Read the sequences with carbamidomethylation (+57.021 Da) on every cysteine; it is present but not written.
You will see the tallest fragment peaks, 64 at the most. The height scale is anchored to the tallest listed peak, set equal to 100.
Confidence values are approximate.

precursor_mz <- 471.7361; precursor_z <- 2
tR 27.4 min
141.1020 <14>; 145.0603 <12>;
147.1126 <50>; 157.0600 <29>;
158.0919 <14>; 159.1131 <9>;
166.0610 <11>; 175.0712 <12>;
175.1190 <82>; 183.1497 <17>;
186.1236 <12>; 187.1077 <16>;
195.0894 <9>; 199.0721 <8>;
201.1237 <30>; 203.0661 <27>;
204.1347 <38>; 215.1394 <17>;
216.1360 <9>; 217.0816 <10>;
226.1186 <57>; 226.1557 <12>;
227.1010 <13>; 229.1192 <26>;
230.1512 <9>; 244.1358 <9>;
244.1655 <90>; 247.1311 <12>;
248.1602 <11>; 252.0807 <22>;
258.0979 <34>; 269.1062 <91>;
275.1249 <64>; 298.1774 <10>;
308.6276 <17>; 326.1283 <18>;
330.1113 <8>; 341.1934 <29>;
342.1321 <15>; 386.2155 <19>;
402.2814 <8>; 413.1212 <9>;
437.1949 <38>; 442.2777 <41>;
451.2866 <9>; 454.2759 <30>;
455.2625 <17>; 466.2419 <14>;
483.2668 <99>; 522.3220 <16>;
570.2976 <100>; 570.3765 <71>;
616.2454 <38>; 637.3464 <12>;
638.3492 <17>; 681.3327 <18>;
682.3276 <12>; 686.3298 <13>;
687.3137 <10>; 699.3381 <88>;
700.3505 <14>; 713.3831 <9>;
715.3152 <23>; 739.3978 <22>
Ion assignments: 175.1190 [y1], 386.2155 [y3], 483.2668 [y4], 570.2976 [y5], 699.3381 [y6], 145.0603 [b2], 158.0919 [y1-NH3], 466.2419 [y4-NH3], 681.3327 [y6-H2O], 226.1186 [b3-H2O], 216.1360 [a3]
Match: GSVESPPNR - near certain
Modifications: none; Elemental formula: C38H63N13O15; Explained intensity: 30%; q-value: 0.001; Species: Rattus norvegicus; Residues the ladder does not order: G1-S2, P7-N8

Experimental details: The sample under study is from Rattus norvegicus. Recorded for this sample: strain: Sprague-Dawley; material: liver; treatment: none (standard diet alone); dose: 0 mg/kg body weight; medium: standard diet; time: 12 weeks. The enzyme used for digestion was trypsin. The instrument in this experiment was Q Exactive; ions were fragmented by HCD.